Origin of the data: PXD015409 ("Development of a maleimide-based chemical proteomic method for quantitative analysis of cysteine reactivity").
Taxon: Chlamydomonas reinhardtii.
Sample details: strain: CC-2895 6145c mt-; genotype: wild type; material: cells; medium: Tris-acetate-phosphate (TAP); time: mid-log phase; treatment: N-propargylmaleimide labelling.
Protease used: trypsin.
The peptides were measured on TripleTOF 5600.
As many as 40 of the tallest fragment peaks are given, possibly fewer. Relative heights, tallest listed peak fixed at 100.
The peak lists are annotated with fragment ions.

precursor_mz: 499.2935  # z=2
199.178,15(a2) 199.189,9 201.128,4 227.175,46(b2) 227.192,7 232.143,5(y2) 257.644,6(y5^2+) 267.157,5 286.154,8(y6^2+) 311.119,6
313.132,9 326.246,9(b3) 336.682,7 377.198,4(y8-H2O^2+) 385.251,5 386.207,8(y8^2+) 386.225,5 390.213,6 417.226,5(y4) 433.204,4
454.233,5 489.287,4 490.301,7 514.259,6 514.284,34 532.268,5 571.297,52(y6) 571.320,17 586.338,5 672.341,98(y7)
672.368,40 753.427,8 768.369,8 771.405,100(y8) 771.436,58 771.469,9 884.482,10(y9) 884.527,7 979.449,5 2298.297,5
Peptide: ILVTGPGQGR (prob. 99%)
Calculated monoisotopic mass: 996.5716 Da | Error: +0.8 ppm | Cleavages seen: 7 of 9 | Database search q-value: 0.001 | From protein: Small ribosomal subunit protein uS11c (rps11, Q7YKX3)